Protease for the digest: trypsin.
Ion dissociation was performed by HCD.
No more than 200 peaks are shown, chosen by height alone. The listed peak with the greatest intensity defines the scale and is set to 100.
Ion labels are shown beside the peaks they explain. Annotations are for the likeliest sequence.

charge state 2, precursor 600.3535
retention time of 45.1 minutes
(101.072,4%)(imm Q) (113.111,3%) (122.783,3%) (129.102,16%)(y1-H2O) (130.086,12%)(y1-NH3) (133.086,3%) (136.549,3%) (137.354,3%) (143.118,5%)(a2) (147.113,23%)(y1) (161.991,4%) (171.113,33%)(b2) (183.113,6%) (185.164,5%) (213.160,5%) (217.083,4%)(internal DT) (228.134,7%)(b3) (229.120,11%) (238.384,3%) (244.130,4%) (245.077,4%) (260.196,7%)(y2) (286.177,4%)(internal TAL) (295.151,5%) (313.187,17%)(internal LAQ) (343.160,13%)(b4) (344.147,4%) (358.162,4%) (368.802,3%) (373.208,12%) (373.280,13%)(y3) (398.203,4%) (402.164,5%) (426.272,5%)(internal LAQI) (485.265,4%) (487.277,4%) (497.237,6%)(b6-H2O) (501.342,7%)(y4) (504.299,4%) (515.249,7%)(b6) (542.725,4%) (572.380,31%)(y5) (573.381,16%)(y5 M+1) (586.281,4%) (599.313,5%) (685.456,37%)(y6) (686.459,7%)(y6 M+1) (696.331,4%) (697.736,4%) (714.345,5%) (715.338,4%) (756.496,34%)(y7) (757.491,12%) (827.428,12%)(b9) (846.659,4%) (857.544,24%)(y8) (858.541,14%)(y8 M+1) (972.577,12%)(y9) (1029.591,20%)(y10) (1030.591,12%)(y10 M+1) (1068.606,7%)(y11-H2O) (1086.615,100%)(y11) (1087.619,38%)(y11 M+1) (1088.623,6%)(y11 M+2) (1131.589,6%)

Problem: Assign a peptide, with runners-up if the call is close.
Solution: IGGDTALAQIIK
Estimated confidence: 0.99
Runners-up: none found

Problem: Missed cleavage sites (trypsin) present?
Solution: No.

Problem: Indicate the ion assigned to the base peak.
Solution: At m/z 1086.615: y11, corresponding to the last 11 residues (GGDTALAQIIK), charge 1+.

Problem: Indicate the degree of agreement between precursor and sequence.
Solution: The theoretical m/z is 600.3533, which gives an error of +0.3 ppm.

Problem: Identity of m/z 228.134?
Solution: Peak at m/z 228.134, assigned b3: the first 3 residues (IGG), charge 1+.